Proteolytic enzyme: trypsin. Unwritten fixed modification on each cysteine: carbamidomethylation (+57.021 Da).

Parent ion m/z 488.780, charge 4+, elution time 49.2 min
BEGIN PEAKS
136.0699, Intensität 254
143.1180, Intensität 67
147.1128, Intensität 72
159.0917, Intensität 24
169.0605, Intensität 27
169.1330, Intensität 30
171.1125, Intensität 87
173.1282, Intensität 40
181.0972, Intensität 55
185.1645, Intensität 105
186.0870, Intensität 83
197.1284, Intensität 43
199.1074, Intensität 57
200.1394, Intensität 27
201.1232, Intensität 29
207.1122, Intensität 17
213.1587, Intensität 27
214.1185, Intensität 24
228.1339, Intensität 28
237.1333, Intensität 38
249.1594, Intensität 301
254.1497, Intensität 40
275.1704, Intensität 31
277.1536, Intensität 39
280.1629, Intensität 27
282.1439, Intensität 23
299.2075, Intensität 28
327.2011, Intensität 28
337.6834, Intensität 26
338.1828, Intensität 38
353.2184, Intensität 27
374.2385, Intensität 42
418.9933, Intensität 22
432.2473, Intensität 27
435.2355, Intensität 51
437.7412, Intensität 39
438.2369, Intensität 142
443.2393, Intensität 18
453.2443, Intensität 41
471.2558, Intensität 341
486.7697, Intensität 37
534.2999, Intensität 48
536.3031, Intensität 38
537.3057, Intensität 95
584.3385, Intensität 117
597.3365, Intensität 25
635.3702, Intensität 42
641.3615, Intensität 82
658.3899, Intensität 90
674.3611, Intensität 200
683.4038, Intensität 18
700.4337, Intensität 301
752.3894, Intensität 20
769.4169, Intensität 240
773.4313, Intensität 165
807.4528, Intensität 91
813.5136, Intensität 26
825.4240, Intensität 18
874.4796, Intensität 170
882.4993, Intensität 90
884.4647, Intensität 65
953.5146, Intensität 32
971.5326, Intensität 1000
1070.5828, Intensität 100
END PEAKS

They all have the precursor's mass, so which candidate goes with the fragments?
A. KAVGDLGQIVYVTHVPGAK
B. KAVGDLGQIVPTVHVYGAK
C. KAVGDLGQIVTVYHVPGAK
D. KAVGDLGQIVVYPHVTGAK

KAVGDLGQIVPTVHVYGAK, labeled B. Looking at matched b and y ions, we get 12 for A, 18 for B, 11 for C and 12 for D.

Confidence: near certain, 99%
What each peak is: internal AV-28 143.1180, y1 147.1128, internal VP-28 169.1330, internal AV 171.1125, internal PT-18 181.0972, internal IV-28 185.1645, internal GQ 186.0870, internal VP 197.1284, internal PT 199.1074, b2 200.1394, y2-17 201.1232, internal IV 213.1587, internal AVG 228.1339, internal VH 237.1333, y3 275.1704, b3 299.2075, y6^2 337.6834, internal TVH 338.1828, internal PTVH 435.2355, y8^2 437.7412, y4 438.2369, b5-18 453.2443, b5 471.2558, internal PTVHV 534.2999, y5 537.3057, b6 584.3385, b7 641.3615, y6 674.3611, b8-17 752.3894, b8 769.4169, y7 773.4313, y8 874.4796, b9 882.4993, y9-18 953.5146, y9 971.5326, y10 1070.5828